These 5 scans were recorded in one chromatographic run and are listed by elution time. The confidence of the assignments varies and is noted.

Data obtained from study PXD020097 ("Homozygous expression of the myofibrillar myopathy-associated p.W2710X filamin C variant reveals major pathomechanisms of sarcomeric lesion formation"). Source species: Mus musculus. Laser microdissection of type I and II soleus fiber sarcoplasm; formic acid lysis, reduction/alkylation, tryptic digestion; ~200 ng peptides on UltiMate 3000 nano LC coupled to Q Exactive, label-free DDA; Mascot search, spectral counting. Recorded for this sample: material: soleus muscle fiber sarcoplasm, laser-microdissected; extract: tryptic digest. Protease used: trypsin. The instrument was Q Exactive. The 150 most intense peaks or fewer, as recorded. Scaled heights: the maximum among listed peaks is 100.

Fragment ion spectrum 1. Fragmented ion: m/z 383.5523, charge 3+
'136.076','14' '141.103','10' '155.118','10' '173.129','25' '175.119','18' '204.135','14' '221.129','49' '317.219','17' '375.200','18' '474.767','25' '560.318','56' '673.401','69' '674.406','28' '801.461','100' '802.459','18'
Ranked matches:
1. VTFQLK(+57.02)AER 70%
2. anything else 30%
Fragment annotation: 173.129 = a2; 175.119 = y1; 375.200 = y3; 474.767 = y7 2+; 560.318 = y4; 673.401 = y5; 674.406 = y5 iso1; 801.461 = y6; 802.459 = y6 iso1

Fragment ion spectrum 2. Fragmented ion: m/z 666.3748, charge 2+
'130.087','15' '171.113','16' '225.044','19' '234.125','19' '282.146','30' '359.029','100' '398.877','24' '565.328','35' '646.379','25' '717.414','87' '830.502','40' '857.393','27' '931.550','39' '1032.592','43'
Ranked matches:
1. TTPTTLALEKTK(+27.99) 45%
2. TTPTTLALEK(+27.99)TK 40%
3. anything else 15%
Too few site-determining ions to place the modification firmly.
Protein: Titin (Ttn, A2ASS6)
Fragment annotation, assuming the first: 282.146 = b3-H2O; 565.328 = y10 2+; 646.379 = y5; 717.414 = y6; 830.502 = y7; 931.550 = y8; 1032.592 = y9

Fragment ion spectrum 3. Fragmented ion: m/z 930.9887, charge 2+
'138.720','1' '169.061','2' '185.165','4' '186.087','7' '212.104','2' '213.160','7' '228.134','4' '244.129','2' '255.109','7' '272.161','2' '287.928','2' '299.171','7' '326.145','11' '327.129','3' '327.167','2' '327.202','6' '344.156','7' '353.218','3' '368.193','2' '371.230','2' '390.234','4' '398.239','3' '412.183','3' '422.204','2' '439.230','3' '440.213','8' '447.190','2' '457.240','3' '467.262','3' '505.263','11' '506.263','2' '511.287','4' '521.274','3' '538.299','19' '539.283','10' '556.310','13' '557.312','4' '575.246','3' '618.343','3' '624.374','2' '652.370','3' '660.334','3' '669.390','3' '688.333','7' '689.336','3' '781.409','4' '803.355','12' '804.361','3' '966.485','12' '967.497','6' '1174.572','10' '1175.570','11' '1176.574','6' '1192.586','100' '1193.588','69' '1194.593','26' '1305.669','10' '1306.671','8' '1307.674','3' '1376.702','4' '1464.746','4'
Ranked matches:
1. VLNASAIPEGQYIDSK(+27.99)K 85%
2. anything else 15%
Molecular formula: C82H133N21O28; Protein: Myosin-2 (Myh2, G3UW82)
Fragment annotation: 185.165 = a2; 186.087 = internal NA; 213.160 = b2; 228.134 = internal LN; 244.129 = internal SK(+27.99); 272.161 = internal SAI; 299.171 = internal LNA; 327.202 = b3; 344.156 = internal NASA; 390.234 = y3; 398.239 = b4; 412.183 = internal PEGQ; 467.262 = b5-H2O; 505.263 = y4; 506.263 = y4 iso1; 538.299 = b6-H2O; 539.283 = b6-NH3; 556.310 = b6; 557.312 = b6 iso1; 575.246 = internal PEGQY; 618.343 = y5; 652.370 = b7-NH3; 669.390 = b7; 688.333 = internal PEGQYI; 689.336 = internal PEGQYI iso1; 781.409 = y6; 966.485 = y8; 967.497 = y8 iso1; 1174.572 = y10-H2O; 1175.570 = y10-NH3; 1176.574 = y10-NH3 iso1; 1192.586 = y10; 1193.588 = y10 iso1; 1194.593 = y10 iso2; 1305.669 = y11; 1306.671 = y11 iso1; 1307.674 = y11 iso2; 1376.702 = y12

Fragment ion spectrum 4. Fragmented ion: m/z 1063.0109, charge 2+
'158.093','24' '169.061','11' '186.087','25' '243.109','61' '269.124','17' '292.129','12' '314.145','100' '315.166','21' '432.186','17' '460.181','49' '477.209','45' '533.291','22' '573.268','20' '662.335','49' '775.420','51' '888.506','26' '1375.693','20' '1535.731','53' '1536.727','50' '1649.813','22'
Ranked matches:
1. (+57.02)-GAGAYIC(+57.02)GEETALIESIEGK 70%
2. anything else 30%
Fragment annotation: 158.093 = a2; 186.087 = b2; 243.109 = b3; 292.129 = internal GAY; 314.145 = b4; 315.166 = y3-H2O; 477.209 = b5; 533.291 = y5; 662.335 = y6; 775.420 = y7; 888.506 = y8; 1375.693 = y13; 1535.731 = y14; 1536.727 = y14 iso1

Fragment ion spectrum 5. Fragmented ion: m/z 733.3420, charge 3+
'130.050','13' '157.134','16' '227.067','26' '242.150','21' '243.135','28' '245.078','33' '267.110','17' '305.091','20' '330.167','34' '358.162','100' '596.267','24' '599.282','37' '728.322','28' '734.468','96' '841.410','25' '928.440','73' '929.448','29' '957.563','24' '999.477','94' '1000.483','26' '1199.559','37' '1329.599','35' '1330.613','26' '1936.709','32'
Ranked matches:
1. (+27.99)-SELQAALEEAEASLEHEEGK 40%
2. anything else 60%
Fragment annotation: 227.067 = b2-H2O; 242.150 = internal LQ; 243.135 = internal EL; 245.078 = b2; 267.110 = internal EH; 330.167 = a3; 358.162 = b3; 599.282 = y5; 728.322 = y6; 841.410 = y7; 928.440 = y8; 929.448 = y8 iso1; 999.477 = b9; 1000.483 = b9 iso1; 1199.559 = b11